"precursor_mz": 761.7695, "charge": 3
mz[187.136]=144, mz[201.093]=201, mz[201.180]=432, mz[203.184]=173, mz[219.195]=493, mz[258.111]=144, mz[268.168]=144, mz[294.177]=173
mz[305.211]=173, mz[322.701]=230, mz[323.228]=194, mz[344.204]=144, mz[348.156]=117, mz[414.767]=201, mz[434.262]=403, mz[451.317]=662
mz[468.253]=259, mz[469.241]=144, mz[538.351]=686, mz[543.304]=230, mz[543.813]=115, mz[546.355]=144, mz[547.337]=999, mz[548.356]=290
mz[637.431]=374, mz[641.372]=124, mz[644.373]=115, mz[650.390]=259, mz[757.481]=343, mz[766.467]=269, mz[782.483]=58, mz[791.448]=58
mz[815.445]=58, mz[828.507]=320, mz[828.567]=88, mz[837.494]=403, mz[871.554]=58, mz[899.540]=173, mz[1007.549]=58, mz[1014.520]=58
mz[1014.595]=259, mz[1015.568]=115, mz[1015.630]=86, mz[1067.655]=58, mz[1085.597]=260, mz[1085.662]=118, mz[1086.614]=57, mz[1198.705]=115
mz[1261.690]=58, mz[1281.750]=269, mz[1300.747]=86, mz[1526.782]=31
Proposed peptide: (itraq8)-ELPLAADALTFAEVSK(itraq8) 99%
Molecular formula: C90[13C]14H171N23[15N]2O31; Precursor mass error: -5.1 ppm; Share of listed intensity explained: 54%; Backbone bonds with an ion: 13 of 15; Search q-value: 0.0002; Source protein: Plakophilin-3 (PKP3, Q9Y446); Organism: Homo sapiens; Precursor neutral mass: 2282.287 Da
Peak labels:
whole tag	305.211
internal-FAE	348.156
b1	434.262
y1	451.317
y2	538.351
y7²⁺	543.304
b2	547.337
y3	637.431
b4	757.481
y4	766.467
b5	828.507
y5	837.494
a6	871.554
b6	899.540
b7	1014.595
b8	1085.597
b9	1198.705
b10-H2O	1281.750

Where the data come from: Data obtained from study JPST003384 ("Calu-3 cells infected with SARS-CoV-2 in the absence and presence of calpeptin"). This sample is of Homo sapiens origin. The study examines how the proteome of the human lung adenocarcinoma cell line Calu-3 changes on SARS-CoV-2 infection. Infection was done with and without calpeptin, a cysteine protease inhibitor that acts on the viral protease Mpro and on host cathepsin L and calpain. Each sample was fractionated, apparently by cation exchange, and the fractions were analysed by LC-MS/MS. Conditions of this sample: strain: Calu-3; material: cells. Digestion was done with trypsin. The measurements were made on TripleTOF 5600.